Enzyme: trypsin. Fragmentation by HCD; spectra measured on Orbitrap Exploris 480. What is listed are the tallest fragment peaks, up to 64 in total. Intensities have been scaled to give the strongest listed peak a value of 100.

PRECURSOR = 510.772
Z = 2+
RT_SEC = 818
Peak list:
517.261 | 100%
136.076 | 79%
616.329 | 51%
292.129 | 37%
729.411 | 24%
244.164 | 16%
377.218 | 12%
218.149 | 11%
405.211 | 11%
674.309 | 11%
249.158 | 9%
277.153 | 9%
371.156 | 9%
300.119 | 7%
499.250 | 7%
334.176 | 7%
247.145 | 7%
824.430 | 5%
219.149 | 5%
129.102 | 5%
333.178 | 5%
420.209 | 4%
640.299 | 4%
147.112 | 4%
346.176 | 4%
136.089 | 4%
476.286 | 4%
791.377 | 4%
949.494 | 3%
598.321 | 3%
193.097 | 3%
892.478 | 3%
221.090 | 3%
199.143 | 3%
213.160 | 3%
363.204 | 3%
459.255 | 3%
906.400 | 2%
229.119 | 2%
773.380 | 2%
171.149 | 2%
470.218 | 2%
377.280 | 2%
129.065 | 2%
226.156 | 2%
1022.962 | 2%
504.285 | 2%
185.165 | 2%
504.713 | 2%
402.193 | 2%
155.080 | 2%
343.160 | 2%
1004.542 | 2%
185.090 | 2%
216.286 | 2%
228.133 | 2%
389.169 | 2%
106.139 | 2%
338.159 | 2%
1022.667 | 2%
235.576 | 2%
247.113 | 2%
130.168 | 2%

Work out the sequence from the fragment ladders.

Precursor m/z 510.772 at 2+ works out to 1019.529 Da neutral mass.

From the C-terminus, the y series, with water plus one proton (19.018) as its origin:
y1 147.112: +128.094 = K
y2 218.149: +71.037 = A
y3 333.178: +115.029 = D
y4 420.209: +87.031 = S
y5 517.261: +97.052 = P
y6 616.329: +99.068 = V
y7 729.411: +113.082 = L/I
y8 892.478: +163.067 = Y
y9 949.494: +57.016 = G
Gap from the last y ion to MH+: 71.04 = A

b-ion series, N-terminus onward, starting at 1.007 (a proton):
b(n) 129.065: +128.058 = maybe Q, or A + G; order not shown
b(n) 292.129: +163.064 = Y
b(n) 405.211: +113.082 = L/I
b(n) 504.285: +99.074 = V

The spectrum is assigned to AGYLVPSDAK, calculated mass 1019.529 Da. Note that the steps do not separate L from I.

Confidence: 99%
Fragment assignments:
147.112 y1
218.149 y2
333.178 y3
420.209 y4
517.261 y5
616.329 y6
729.411 y7
892.478 y8
949.494 y9
129.065 b2
292.129 b3
405.211 b4
504.285 b5
129.102 y1-H2O
402.193 y4-H2O
499.250 y5-H2O
598.321 y6-H2O
377.218 a4
476.286 a5
185.090 int PS
185.165 int LV-CO
193.097 int GY-CO
213.160 int LV
221.090 int GY
249.158 int YL-CO
277.153 int YL
300.119 int PSD
334.176 int GYL
371.156 int PSDA
136.076 imm Y